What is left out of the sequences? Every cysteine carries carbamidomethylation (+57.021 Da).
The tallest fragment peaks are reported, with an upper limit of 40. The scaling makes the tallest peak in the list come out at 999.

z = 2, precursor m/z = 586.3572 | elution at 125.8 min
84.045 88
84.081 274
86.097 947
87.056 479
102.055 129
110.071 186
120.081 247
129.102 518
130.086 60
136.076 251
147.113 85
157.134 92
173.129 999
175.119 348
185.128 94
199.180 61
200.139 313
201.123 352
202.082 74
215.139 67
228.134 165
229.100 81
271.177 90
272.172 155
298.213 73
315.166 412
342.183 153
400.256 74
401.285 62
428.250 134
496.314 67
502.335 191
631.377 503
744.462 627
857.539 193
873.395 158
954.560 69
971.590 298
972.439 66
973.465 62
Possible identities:
1. SLNLIETLLR - 0.99
Mods: none; Elemental formula: C52H94N14O16; Monoisotopic mass: 1170.6972 Da; Error: +2.2 ppm; Intensity explained: 70%; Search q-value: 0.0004; Organism: Nematostella vectensis; Order not fixed by the main ion series: S1-L2
Matched peaks: y1+ 175.12, y3+ 401.29, y4+ 502.34, y5+ 631.38, y6+ 744.46, y7+ 857.54, y8+ 971.59, b2+ 201.12, b3+ 315.17, b4+ 428.25, y2-NH3+ 271.18, y8-NH3+ 954.56, a2+ 173.13, a4+ 400.26, internal LN-CO 200.14, internal TL 215.14, internal LN 228.13, imm. E-H2O 84.05, imm. L/I 86.10, imm. N 87.06, imm. E 102.06

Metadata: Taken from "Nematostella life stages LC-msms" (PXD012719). The sample was sourced from Nematostella vectensis. Protein cleavage by trypsin. Instrument = Q Exactive; fragmentation = HCD.